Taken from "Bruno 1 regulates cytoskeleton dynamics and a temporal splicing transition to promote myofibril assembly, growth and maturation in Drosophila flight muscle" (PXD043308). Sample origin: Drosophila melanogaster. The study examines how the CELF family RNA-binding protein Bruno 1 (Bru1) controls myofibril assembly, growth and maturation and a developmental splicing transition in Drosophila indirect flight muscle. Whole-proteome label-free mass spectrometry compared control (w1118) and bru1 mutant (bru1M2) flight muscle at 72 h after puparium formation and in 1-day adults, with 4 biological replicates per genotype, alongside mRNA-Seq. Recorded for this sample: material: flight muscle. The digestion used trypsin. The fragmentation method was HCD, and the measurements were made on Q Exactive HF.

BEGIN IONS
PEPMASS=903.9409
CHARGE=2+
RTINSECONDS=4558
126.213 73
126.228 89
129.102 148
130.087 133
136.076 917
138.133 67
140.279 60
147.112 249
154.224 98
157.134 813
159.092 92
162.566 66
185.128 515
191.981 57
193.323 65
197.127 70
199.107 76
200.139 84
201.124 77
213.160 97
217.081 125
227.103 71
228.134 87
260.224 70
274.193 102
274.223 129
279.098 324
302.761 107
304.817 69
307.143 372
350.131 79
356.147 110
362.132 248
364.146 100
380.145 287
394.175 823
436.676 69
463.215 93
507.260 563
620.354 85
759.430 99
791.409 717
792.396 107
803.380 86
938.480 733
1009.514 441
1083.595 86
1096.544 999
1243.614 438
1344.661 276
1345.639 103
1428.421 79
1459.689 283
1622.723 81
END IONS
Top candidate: AIYDTFSAFGNILSC(cam)K
Match probability: 99%
Monoisotopic mass: 1805.8658 Da
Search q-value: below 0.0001
Source protein: Polyadenylate-binding protein (pAbp, P21187)
Observed mass: 1805.867 Da
Fragment assignments:
y10+	1096.544
immonium Y	136.076
y3+	394.175
a2+	157.134
y8+	938.480
y7+	791.409
y4+	507.260
b2+	185.128
y9+	1009.514
y11+	1243.614
y2+	307.143
int(YD)	279.098
int(YDT)	380.145
y13+	1459.689
y12+	1344.661
y1+	147.112
int(YDT-H2O)	362.132
y1-H2O+	129.102
y1-NH3+	130.087
int(DT)	217.081
b4+	463.215
int(NI)	228.134
int(NI-CO)	200.139
int(LS)	201.124